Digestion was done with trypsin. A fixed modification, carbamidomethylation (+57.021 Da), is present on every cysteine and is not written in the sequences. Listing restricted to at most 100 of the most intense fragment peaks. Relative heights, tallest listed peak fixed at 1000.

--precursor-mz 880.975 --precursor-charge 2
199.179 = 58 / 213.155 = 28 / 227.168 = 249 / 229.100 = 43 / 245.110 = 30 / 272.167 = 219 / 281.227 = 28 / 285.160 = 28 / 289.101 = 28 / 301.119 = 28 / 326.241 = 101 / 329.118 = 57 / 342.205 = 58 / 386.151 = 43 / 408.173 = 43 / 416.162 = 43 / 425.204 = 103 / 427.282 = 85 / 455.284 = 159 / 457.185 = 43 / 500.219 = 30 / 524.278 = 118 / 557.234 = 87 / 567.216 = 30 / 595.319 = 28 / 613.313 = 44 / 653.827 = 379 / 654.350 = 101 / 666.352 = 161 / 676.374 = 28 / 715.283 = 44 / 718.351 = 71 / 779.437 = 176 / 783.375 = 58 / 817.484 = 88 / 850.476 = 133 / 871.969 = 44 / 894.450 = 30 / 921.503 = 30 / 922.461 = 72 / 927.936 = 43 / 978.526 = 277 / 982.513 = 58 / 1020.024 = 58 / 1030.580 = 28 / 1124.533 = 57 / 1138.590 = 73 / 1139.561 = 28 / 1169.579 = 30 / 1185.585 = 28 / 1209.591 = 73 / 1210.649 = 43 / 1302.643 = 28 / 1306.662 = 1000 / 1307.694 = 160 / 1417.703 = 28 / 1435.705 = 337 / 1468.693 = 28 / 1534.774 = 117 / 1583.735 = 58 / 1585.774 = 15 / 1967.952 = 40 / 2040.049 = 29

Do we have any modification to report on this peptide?
No.

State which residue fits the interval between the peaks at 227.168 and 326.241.
For a gap of 99.073, the match is valine (V), with residue mass 99.068.

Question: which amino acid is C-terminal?
Arginine (R).

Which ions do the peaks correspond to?
y3 +YSR = 425.204; y4 +V = 524.278; y5 +A = 595.319; y6 +A = 666.352; y7 +L = 779.437; y8 +A = 850.476; y9 +A = 921.503; y10 +G = 978.526; y11 +C = 1138.590; y12 +A = 1209.591; y13 +P = 1306.662; y13++ = 653.827; y14 +E = 1435.705; y14++ = 718.351; y15 +V = 1534.774; b2 +IL = 227.168; b3 +V = 326.241; b4 +E = 455.284; b10 = 982.513; y3-NH3 = 408.173; y14-H2O = 1417.703; a2 = 199.179; a4 = 427.282; parent-H2O++ = 871.969; int(LV) = 213.155; int(LVE) = 342.205; int(PACG) = 386.151; int(PACGA) = 457.185

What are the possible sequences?
* ILVEPACGAALAAVYSR 0.99

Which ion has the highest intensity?
The peak at m/z 1306.662 is y13: the last 13 residues (PACGAALAAVYSR), charge 1+.

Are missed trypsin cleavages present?
None present.